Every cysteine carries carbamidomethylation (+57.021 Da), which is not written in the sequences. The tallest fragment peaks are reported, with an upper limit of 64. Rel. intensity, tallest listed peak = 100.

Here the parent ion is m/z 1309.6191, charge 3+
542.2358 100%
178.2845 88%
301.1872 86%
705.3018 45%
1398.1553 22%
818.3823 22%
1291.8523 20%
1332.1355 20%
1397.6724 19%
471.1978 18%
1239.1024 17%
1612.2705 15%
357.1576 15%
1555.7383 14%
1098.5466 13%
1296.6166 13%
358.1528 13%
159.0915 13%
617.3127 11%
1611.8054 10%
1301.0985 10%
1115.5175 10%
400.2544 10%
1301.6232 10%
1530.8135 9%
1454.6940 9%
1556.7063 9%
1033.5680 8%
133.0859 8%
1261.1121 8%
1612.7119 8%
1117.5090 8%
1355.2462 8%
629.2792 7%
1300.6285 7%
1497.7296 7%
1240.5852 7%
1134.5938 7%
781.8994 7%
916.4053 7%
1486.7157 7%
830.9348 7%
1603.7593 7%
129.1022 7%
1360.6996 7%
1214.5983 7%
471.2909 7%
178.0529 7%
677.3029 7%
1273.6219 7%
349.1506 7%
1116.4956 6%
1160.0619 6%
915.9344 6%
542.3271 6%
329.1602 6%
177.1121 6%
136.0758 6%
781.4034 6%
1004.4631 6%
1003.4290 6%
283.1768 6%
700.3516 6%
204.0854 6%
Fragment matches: y3+ +PGK = 301.1872, y4+ +V = 400.2544, y5+ +A = 471.2909, y6+ +A = 542.3271, y15++ = 781.4034, y16++ +V = 830.9348, y22++ = 1160.0619, y24++ +GT = 1239.1024, y25++ +D = 1296.6166, y26++ +A = 1332.1355, y27++ +M = 1397.6724, y29++ +SL = 1497.7296, y31++ +ID = 1611.8054, b3+ +(ac)-AGW = 357.1576, b4+ +N = 471.1978, b5+ +A = 542.2358, b6+ +Y = 705.3018, b7+ +I = 818.3823, y1-H2O+ = 129.1022, y3-H2O+ = 283.1768, b9-NH3+ = 1003.4290, b10-H2O+ = 1115.5175, b10-NH3+ = 1116.4956, a3+ = 329.1602, a6+ = 677.3029, int. NAY = 349.1506, int. GWN = 358.1528, immonium Y = 136.0758, immonium W = 159.0915, y15++ isotope = 781.8994
Assignment: (ac)-AGWNAYIDSLMADGTCQDAAIVGYKDSPSVWAAVPGK [fairly confident]
Modified residues: acetylation on the N-terminus
Formula: C174H260N44O56S2
Calculated mass: 3925.8291 Da
Precursor error: +1.6 ppm
Share of listed intensity explained: 57%
Source protein: Profilin-1 (Pfn1, P62962)
Position in protein: 2-38
Taxon: Mus musculus
Precursor neutral mass: 3925.835 Da
Residues whose order the peaks leave open: A1-W3, S9-L10, G14-T15, C16-I21, G23-W31, P35-K37

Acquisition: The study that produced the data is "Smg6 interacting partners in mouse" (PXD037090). The sample was prepared from Mus musculus. The study asks how the NMD endonuclease SMG6 acts in male germ cells and whether it links to the chromatoid body and the piRNA pathway. Testis lysates from adult mice were immunoprecipitated with anti-SMG6, anti-SMG7 or rabbit IgG control, and the bound proteins were identified by mass spectrometry. Conditions of this sample: material: chromatoid body from testis; genotype: control (Smg6 floxed, Ngn3-Cre negative); extract: DDX4 immunoprecipitation (chromatoid body isolation). Digestion protease: trypsin. The instrument in this experiment was LTQ Orbitrap Elite; ions were fragmented by HCD.